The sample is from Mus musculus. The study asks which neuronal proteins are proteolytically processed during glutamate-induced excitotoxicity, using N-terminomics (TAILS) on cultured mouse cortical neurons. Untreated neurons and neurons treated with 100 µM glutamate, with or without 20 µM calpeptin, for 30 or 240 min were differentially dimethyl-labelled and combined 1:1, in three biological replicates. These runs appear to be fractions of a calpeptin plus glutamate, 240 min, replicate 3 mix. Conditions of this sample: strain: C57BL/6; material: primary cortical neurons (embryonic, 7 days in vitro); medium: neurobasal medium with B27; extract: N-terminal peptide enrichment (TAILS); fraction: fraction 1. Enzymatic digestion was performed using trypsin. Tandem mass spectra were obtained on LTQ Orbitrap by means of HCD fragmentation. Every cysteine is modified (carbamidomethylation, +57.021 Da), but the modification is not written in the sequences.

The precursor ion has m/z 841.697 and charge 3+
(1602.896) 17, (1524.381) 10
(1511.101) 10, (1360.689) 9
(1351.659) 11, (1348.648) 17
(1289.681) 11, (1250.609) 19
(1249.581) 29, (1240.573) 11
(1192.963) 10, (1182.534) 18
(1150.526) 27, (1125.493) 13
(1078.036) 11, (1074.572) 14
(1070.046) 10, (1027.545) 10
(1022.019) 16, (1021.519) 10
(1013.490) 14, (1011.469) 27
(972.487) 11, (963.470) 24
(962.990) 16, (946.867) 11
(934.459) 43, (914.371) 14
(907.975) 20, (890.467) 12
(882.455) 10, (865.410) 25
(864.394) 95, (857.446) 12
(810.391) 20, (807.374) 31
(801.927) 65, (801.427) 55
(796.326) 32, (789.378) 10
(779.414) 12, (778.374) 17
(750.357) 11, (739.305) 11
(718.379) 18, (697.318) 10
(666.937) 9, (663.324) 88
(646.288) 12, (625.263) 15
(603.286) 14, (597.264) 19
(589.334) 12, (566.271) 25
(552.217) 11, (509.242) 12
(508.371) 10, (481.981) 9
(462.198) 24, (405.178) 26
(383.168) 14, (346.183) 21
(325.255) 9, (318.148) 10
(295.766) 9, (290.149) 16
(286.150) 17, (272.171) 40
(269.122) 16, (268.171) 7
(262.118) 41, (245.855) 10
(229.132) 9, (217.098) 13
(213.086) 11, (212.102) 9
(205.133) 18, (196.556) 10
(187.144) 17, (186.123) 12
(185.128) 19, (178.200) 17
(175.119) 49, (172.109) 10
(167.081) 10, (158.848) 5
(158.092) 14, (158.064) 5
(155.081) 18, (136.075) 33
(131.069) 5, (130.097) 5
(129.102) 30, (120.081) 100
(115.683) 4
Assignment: [Dimethyl]-GFGDGYNGYGGGPGGGNFGGSPGYGGGR
Conf.: strong
Share of listed intensity explained: 44%
Bond coverage: 18 of 27
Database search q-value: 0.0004
Precursor neutral mass: 2522.069 Da
Order not fixed by the main ion series: G1-G3, Y9-G12, P13-G15
Fragment matches:
m/z 120.08: imm. F
m/z 136.08: imm. Y
m/z 158.09: y1-NH3
m/z 175.12: y1
m/z 205.13: a2
m/z 212.10: internal GGP
m/z 262.12: internal FGG
m/z 269.12: internal GGGP
m/z 290.15: b3
m/z 346.18: y4
m/z 383.17: internal PGGGN
m/z 405.18: b4
m/z 462.20: b5
m/z 509.24: y5
m/z 566.27: y6
m/z 597.26: a6
m/z 625.26: b6
m/z 646.29: y7-NH3
m/z 663.32: y7
m/z 697.32: y16(2+)
m/z 739.31: b7
m/z 750.36: y8
m/z 789.38: y9-H2O
m/z 796.33: b8
m/z 807.37: y9
m/z 864.39: y10
m/z 1011.47: y11
m/z 1125.49: y12
m/z 1182.53: y13